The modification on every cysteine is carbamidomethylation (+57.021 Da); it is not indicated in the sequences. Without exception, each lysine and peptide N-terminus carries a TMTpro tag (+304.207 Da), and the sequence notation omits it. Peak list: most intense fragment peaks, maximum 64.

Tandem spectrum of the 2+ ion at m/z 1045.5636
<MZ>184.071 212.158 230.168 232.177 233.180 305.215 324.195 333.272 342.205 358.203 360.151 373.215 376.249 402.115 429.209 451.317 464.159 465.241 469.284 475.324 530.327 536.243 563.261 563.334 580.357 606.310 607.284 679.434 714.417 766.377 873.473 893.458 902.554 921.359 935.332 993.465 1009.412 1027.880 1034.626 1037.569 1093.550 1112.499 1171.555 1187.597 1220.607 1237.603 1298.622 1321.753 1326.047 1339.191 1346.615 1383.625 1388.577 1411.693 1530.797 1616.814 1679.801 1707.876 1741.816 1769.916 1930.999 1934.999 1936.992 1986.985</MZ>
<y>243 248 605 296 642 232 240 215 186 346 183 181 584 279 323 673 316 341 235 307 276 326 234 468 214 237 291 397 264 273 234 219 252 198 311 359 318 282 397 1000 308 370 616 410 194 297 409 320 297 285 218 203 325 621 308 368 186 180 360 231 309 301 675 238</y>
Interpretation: AVGNCSYNQLVEK
Certainty: 99%
PTMs: only the fixed ones | Elemental formula: C78[13C]14H150N20[15N]4O28S | Precursor error: +0.2 ppm | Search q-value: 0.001 | Protein: Ubiquitin carboxyl-terminal hydrolase MINDY-2 (MINDY2, Q8NBR6) | Species: Homo sapiens | Stretches of unproven order: G3-S6, N8-Q9
Labelled peaks: {"y1": 451.32, "y2": 580.36, "y3": 679.43, "y6": 1034.63, "b1": 376.25, "b2": 475.32, "b6": 893.46, "b9": 1298.62, "b10": 1411.69, "y2-NH3": 563.33, "y5-H2O": 902.55, "internal-LVE-H2O": 324.20, "internal-LVE": 342.21, "tag ion": 305.22}

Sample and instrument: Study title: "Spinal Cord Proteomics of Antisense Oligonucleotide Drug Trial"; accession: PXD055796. This one is from Homo sapiens. Sample details: run type: fraction series; material: spinal cord tissue; extract: high-pH reversed-phase peptide fraction; fraction: 87. Protease used: trypsin. Fragmentation was carried out by HCD, with Orbitrap Astral as the instrument.